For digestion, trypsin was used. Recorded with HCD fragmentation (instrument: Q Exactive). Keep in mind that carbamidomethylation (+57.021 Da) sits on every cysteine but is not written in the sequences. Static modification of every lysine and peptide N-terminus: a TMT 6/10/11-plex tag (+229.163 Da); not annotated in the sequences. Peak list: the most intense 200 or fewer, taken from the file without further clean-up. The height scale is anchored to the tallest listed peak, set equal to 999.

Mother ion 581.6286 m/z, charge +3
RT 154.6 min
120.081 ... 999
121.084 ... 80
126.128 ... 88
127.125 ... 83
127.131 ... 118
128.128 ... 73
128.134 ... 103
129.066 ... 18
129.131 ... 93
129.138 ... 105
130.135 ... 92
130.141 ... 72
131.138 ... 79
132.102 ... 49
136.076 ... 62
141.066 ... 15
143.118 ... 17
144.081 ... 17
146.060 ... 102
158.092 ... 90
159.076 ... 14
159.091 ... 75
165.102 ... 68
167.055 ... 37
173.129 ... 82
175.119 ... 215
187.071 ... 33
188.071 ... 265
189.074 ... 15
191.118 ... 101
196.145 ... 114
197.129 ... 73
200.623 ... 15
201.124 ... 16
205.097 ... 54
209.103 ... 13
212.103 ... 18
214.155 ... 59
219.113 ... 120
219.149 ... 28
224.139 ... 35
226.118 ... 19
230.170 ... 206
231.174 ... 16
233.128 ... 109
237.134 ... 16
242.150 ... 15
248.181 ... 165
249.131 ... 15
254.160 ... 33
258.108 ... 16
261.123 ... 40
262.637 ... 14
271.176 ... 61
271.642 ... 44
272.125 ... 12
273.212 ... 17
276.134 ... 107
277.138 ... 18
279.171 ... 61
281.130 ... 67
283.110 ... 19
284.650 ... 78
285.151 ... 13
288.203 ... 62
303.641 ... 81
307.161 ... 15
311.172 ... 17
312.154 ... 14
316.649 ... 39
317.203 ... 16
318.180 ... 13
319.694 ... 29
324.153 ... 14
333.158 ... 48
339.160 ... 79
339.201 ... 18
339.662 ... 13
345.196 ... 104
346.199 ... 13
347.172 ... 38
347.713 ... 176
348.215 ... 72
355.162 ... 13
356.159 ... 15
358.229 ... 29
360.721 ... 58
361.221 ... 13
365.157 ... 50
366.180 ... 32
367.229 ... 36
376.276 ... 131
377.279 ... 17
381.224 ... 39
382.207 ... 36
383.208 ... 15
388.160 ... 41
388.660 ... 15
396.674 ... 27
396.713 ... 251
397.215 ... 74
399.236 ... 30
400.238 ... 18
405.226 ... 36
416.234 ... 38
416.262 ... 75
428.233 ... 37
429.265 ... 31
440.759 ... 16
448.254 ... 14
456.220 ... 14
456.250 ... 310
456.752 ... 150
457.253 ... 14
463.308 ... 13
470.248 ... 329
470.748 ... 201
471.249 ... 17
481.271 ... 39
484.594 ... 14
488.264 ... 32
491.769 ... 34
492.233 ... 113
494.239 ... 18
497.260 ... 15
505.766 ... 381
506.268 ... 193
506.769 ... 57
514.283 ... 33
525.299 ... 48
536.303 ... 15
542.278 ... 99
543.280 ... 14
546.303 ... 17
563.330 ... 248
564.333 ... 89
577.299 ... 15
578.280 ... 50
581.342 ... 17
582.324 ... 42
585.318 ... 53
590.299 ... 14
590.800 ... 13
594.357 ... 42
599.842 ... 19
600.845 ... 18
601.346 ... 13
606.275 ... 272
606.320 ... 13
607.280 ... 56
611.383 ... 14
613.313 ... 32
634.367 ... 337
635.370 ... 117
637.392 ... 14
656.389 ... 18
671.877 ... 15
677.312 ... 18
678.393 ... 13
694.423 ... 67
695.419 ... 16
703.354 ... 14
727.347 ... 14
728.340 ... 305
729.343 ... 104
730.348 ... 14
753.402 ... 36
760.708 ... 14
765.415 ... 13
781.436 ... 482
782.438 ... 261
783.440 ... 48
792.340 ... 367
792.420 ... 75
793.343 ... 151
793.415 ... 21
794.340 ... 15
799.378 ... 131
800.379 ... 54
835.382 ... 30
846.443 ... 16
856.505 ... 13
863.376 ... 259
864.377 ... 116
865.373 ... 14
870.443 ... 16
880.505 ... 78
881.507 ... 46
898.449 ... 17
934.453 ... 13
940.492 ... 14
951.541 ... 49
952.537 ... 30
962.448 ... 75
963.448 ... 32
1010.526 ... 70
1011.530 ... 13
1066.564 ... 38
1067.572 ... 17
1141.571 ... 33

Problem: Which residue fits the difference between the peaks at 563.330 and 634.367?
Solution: That is a gap of 71.037, so it matches alanine (A) (residue mass 71.037).

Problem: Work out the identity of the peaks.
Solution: 120.081 (F immonium), 121.084 (F immonium 13C), 126.128 (reporter ion), 127.125 (reporter ion), 127.131 (reporter ion), 128.128 (reporter ion), 128.134 (reporter ion), 129.131 (reporter ion), 129.138 (reporter ion), 130.135 (reporter ion), 130.141 (reporter ion), 131.138 (reporter ion), 158.092 (y1-NH3), 159.076 (int AD-CO), 175.119 (y1), 187.071 (int AD), 191.118 (int FA-CO), 214.155 (int QL-CO), 219.113 (int FA), 230.170 (whole tag), 231.174 (whole tag 13C), 242.150 (int QL), 258.108 (int ADA), 271.176 (y2-NH3), 276.134 (int FQ), 277.138 (int FQ 13C), 288.203 (y2), 317.203 (a1), 318.180 (int AVF), 345.196 (b1), 346.199 (b1 13C), 347.172 (int AFQ), 366.180 (int FAF), 399.236 (y3-NH3), 416.262 (y3), 428.233 (b2-CH4SO), 440.759 (y7^2+), 492.233 (b2), 494.239 (int FAFQ), 542.278 (b3-CH4SO), 543.280 (b3-CH4SO 13C), 546.303 (y4-NH3), 563.330 (y4), 564.333 (y4 13C), 578.280 (a3), 606.275 (b3), 607.280 (b3 13C), 613.313 (b4-CH4SO), 634.367 (y5), 635.370 (y5 13C), 677.312 (b4), 728.340 (b5-CH4SO), 729.343 (b5-CH4SO 13C), 730.348 (b5-CH4SO 13C2), 781.436 (y6), 782.438 (y6 13C), 783.440 (y6 13C2), 792.340 (b5), 793.343 (b5 13C), 794.340 (b5 13C2), 799.378 (b6-CH4SO), 800.379 (b6-CH4SO 13C), 835.382 (a6), 863.376 (b6), 864.377 (b6 13C), 865.373 (b6 13C2), 880.505 (y7), 881.507 (y7 13C), 898.449 (b7-CH4SO), 934.453 (a7), 951.541 (y8), 952.537 (y8 13C), 962.448 (b7), 963.448 (b7 13C), 1066.564 (y9), 1067.572 (y9 13C)

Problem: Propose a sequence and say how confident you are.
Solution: DM(+15.99)NADAVFAFQLR [99%]

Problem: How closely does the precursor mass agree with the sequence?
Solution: Theory gives m/z 581.6293; the error is then -1.2 ppm.

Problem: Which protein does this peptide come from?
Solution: Bifunctional 3'-phosphoadenosine 5'-phosphosulfate synthase 1 (PAPSS1, O43252), residues 409 to 421.

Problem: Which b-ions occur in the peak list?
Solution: b1, b2, b3, b4, b5, b6 and b7.